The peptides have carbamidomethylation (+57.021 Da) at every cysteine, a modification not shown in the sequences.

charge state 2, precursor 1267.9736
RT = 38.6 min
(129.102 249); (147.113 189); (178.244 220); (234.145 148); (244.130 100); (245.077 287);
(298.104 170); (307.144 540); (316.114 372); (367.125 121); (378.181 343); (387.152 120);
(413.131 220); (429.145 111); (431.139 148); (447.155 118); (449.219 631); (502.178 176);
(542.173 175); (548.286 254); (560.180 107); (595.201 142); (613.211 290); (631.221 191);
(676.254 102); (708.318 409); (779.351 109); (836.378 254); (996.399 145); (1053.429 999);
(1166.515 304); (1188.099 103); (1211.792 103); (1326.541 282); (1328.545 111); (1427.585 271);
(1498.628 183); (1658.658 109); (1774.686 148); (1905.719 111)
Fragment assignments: 147.113 = y1+ +K; 307.144 = y2+ +C; 378.181 = y3+ +A; 449.219 = y4+ +A; 548.286 = y5+ +V; 708.318 = y6+ +C; 779.351 = y7+ +A; 836.378 = y8+ +G; 996.399 = y9+ +C; 1053.429 = y10+ +G; 1166.515 = y11+ +I; 1326.541 = y12+ +C; 1427.585 = y13+ +T; 1498.628 = y14+ +A; 1658.658 = y15+ +C; 245.077 = b2+ +ED; 316.114 = b3+ +A; 431.139 = b4+ +D; 560.180 = b5+ +E; 631.221 = b6+ +A; 129.102 = y1-H2O+; 298.104 = b3-H2O+; 413.131 = b4-H2O+; 542.173 = b5-H2O+; 613.211 = b6-H2O+; 387.152 = internal ADEA; 447.155 = internal DEAM
Call: EDADEAMDCATCIGCGACVAACK, very high
Elemental formula: C95H155N29O40S6 | Theoretical neutral mass: 2533.9310 Da | Mass error: +0.6 ppm | Matched intensity: 82% | Bonds covered: 20 of 22 | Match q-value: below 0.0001 | Precursor neutral mass: 2533.933 Da | Stretches of unproven order: E1-D2, M7-D8

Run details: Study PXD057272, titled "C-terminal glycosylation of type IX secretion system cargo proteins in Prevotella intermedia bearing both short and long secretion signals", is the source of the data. Taxonomy: Prevotella intermedia ATCC 25611 = DSM 20706. Protease: trypsin. The experiment used Orbitrap Fusion Lumos as its mass spectrometer.